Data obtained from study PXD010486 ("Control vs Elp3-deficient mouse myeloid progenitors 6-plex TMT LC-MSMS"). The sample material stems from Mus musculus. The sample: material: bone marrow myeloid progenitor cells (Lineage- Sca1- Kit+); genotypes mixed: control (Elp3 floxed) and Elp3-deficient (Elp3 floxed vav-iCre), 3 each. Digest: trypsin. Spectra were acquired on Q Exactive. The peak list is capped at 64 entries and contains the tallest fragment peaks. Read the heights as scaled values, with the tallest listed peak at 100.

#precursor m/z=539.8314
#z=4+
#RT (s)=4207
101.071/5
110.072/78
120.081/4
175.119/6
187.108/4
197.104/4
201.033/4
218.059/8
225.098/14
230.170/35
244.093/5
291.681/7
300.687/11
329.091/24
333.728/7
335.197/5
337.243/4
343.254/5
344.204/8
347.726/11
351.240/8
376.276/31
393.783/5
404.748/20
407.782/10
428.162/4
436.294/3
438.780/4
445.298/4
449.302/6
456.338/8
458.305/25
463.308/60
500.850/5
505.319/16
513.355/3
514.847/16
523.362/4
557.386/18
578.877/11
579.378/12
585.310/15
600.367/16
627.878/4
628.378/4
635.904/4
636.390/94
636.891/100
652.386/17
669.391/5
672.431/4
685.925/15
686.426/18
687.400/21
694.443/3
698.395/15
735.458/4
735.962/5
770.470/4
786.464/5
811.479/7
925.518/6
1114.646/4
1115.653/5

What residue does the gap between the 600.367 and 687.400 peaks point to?
Observed difference: 87.033. Matching residue: serine (S). Residue mass: 87.032.

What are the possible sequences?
{"(+229.16)-NK(+229.16)ITLQDVVSHSK(+229.16)": 0.99}

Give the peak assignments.
101.071: imm(Q) | 110.072: imm(H) | 187.108: internal VS | 197.104: internal SH-CO | 225.098: internal SH | 230.170: whole tag | 244.093: internal QD | 291.681: y3-H2O²⁺ | 300.687: y3²⁺ | 335.197: y4-H2O²⁺ | 344.204: y4²⁺ | 351.240: b2²⁺ | 376.276: y1 | 407.782: b3²⁺ | 445.298: y2-H2O | 449.302: b4-H2O²⁺ | 458.305: b4²⁺ | 463.308: y2 | 514.847: b5²⁺ | 578.877: b6²⁺ | 579.378: b6²⁺ 13C | 600.367: y3 | 627.878: b7-NH3²⁺ | 628.378: b7-NH3²⁺ 13C | 636.390: b7²⁺ | 636.891: b7²⁺ 13C | 669.391: y4-H2O | 685.925: b8²⁺ | 686.426: b8²⁺ 13C | 687.400: y4 | 735.458: b9²⁺ | 735.962: b9²⁺ 13C | 786.464: y5
Probably co-isolated: (+229.16)-LLTHNLLSSHVR/3 at m/z 540.32, with 175.119: y1 | 456.338: b2 | 557.386: b3 | 585.310: y5 | 694.443: b4 | 698.395: y6 | 811.479: y7 | 925.518: y8